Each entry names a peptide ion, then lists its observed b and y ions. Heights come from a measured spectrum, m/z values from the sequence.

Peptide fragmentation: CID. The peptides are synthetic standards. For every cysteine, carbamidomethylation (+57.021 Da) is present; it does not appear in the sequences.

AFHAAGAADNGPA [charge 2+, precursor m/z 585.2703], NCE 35
187.11   35 y2,
219.11   1 b2,
244.13   20 y3,
349.17   1 b8^2,
356.17   11 b3,
358.17   14 y4,
427.21   12 b4,
463.71   4 b10^2,
473.20   24 y5,
476.22   2 y11^2,
492.22   11 b11^2,
498.25   28 b5,
540.75   62 b12^2,
544.24   42 y6,
549.75   12 y12^2,
555.27   21 b6,
615.27   6 y7,
626.30   59 b7,
672.29   14 y8,
697.34   62 b8,
743.33   6 y9,
812.37   39 b9,
814.37   8 y10,
926.41   44 b10,
951.43   5 y11,
983.43   100 b11,
1080.49   1 b12,
1098.50   1 y12

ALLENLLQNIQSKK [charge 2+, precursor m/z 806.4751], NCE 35
275.21   4 y2,
298.21   6 b3,
362.24   16 y3,
423.25   1 y7^2,
427.26   5 b4,
479.79   4 y8^2,
490.30   18 y4,
536.33   3 y9^2,
541.30   11 b5,
593.35   34 y10^2,
603.38   15 y5,
654.38   24 b6,
657.87   32 y11^2,
714.41   50 y12^2,
717.43   57 y6,
733.42   5 b13^2,
767.47   13 b7,
770.96   14 y13^2,
845.48   59 y7,
895.52   9 b8,
958.57   100 y8,
1009.57   10 b9,
1071.65   34 y9,
1122.65   26 b10,
1185.69   43 y10,
1250.71   9 b11,
1314.74   19 y11,
1337.74   7 b12,
1427.82   5 y12,
1465.84   5 b13

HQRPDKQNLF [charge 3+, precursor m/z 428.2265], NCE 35
166.09   33 y1,
211.62   5 b3^2,
260.14   1 b4^2,
266.12   4 b2,
279.17   7 y2,
317.66   16 b5^2,
325.19   2 y5^2,
381.70   9 b6^2,
382.70   5 y6^2,
393.21   5 y3,
422.23   40 b3,
431.23   1 y7^2,
445.73   9 b7^2,
502.75   22 b8^2,
509.28   9 y8^2,
519.28   3 b4,
521.27   2 y4,
559.30   100 b9^2,
573.31   39 y9^2,
634.31   5 b5,
649.37   5 y5,
762.40   1 b6,
764.39   1 y6,
861.45   1 y7,
890.46   1 b7,
1004.50   1 b8

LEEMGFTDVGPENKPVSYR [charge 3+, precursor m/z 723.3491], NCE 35
243.13   18 b2,
311.17   3 y5^2,
338.18   1 y2,
372.18   15 b3,
375.22   2 y6^2,
425.21   8 y3,
432.24   1 y7^2,
503.22   19 b4,
524.28   4 y4,
545.29   14 y9^2,
560.24   11 b5,
573.80   36 y10^2,
621.34   19 y5,
623.33   27 y11^2,
680.85   57 y12^2,
707.31   33 b6,
731.37   31 y13^2,
749.43   4 y6,
774.36   4 b14^2,
804.90   36 y14^2,
808.35   47 b7,
822.88   4 b15^2,
833.42   100 y15^2,
863.47   16 y7,
872.42   6 b16^2,
923.38   10 b8,
992.52   2 y8,
997.46   19 b18^2,
1022.45   7 b9,
1079.47   6 b10,
1089.57   5 y9,
1176.52   3 b11,
1305.57   2 b12,
1547.70   2 b14

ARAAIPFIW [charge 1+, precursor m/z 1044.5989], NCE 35
299.18   2 b3,
318.18   10 y2,
370.22   12 b4,
465.25   2 y3,
483.30   29 b5,
562.30   48 y4,
580.36   3 b6,
675.39   6 y5,
727.42   38 b7,
746.42   3 y6,
817.46   17 y7,
840.51   100 b8,
973.56   5 y8

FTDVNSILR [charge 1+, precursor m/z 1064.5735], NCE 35
364.15   1 b3,
401.29   1 y3,
463.22   1 b4,
488.32   2 y4,
577.26   1 b5,
602.36   2 y5,
664.29   1 b6,
701.43   100 y6,
777.38   1 b7,
816.46   6 y7,
890.46   1 b8,
917.51   1 y8

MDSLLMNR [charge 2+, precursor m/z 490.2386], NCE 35
175.12   6 y1,
247.07   28 b2,
267.15   1 y4^2,
289.16   19 y2,
323.69   1 y5^2,
334.11   13 b3,
367.20   3 y6^2,
420.20   88 y3,
424.72   1 y7^2,
447.19   24 b4,
533.29   100 y4,
560.27   28 b5,
646.37   17 y5,
691.32   9 b6,
733.40   70 y6,
805.36   3 b7,
848.43   23 y7